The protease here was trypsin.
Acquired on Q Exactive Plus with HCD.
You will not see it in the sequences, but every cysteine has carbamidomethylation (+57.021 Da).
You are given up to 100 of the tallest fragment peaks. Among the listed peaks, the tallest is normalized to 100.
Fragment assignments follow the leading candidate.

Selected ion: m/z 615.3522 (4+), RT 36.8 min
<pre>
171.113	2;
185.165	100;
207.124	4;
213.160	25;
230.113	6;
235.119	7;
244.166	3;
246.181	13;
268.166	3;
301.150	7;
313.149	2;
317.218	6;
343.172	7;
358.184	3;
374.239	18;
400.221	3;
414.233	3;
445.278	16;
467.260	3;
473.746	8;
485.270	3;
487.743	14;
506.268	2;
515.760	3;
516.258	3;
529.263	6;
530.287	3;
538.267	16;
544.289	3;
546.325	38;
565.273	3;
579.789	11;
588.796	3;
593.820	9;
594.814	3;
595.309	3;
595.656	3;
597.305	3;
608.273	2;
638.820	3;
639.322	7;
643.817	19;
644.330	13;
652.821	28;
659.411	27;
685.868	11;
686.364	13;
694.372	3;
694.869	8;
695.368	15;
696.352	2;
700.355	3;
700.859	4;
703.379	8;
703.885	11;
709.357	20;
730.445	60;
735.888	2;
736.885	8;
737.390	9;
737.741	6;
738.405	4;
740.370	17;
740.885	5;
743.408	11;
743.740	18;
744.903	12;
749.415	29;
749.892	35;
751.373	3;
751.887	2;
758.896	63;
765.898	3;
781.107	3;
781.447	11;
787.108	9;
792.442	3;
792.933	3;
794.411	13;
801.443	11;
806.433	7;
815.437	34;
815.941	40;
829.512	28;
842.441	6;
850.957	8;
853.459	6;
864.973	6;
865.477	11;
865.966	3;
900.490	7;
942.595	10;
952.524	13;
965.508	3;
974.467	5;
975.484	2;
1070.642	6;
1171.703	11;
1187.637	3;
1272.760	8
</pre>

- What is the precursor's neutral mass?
  Evaluating 4 × (m/z − 1.00728) gives 2457.380 Da.

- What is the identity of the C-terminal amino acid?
  Lysine (K)

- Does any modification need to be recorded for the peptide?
  Negative.

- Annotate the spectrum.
  - 246.181: y2 +VK
- 317.218: y3 +A
- 374.239: y4 +G
- 445.278: y5 +A
- 546.325: y6 +T
- 659.411: y7 +L
- 730.445: y8 +A
- 829.512: y9 +V
- 942.595: y10 +I
- 1171.703: y12 +TQ
- 1272.760: y13 +T
- 749.415: y23+++
- 787.108: y24+++ +I
- 213.160: b2 +VI
- 952.524: b10
- 593.820: b12++ +PH
- 694.869: b14++ +TT
- 758.896: b15++ +Q
- 506.268: b15+++
- 815.437: b16++ +I
- 864.973: b17++ +V
- 900.490: b18++ +A
- 738.405: b23+++
- 685.868: b14-H2O++
- 749.892: b15-H2O++
- 806.433: b16-H2O++
- 185.165: a2
- 171.113: internal-IG
- 207.124: internal-PH-CO
- 230.113: internal-TQ
- 235.119: internal-PH
- 301.150: internal-AGAT
- 343.172: internal-GER
- 565.273: internal-PHTTQ
- 686.364: b14-H2O++ isotope
- 815.941: b16++ isotope
- 865.477: b17++ isotope

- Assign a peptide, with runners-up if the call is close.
  VIGERPAGATPHTTQIVALTAGAVK
P(correct): 99%

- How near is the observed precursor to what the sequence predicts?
  That is an error of +3.8 ppm, since the calculated m/z is 615.3499.